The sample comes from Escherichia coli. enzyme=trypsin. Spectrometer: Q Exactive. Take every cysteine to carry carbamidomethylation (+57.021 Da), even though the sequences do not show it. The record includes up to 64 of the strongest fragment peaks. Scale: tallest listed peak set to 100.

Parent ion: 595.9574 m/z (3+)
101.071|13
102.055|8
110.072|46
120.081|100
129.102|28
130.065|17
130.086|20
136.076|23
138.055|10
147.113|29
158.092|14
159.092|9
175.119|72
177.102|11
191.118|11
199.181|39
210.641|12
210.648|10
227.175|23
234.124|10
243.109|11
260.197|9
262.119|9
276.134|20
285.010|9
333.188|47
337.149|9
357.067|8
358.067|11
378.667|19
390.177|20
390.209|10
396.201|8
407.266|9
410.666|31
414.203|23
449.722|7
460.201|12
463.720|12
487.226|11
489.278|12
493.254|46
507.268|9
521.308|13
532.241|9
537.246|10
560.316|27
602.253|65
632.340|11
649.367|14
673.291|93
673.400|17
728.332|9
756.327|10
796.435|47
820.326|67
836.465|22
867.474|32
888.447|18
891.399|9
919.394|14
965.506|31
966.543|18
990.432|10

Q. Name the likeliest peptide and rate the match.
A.
1. SRQDDAM(+15.99)VAFQNFIK (99%)

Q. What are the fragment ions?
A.
- imm. F, 120.081
- b(6), 673.291
- b(7), 820.326
- b(5), 602.253
- y(6), 796.435
- y(7), 867.474
- b(7)++, 410.666
- y(1), 147.113
- y(1)-H2O, 129.102
- internal FQ, 276.134
- y(1)-NH3, 130.086
- internal FQN, 390.177
- y(8), 966.543
- b(8), 919.394
- y(5), 649.367
- imm. Q, 101.071
- y(4), 521.308
- b(8)++, 460.201
- internal QN, 243.109
- b(4), 487.226
- y(5)-NH3, 632.340
- b(7)-CH4SO, 756.327
- internal FQNF, 537.246
- internal NF-CO, 234.124
- y(6)-NH3++, 390.209
- b(9), 990.432
- internal NF, 262.119
- a(8), 891.399
- y(2), 260.197
- b(6)++, 337.149
- y(3), 407.266

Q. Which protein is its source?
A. Cell division coordinator CpoB (cpoB, P45955), residues 157 to 171.

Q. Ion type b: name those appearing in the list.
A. b4, b5, b6, b7, b8 and b9.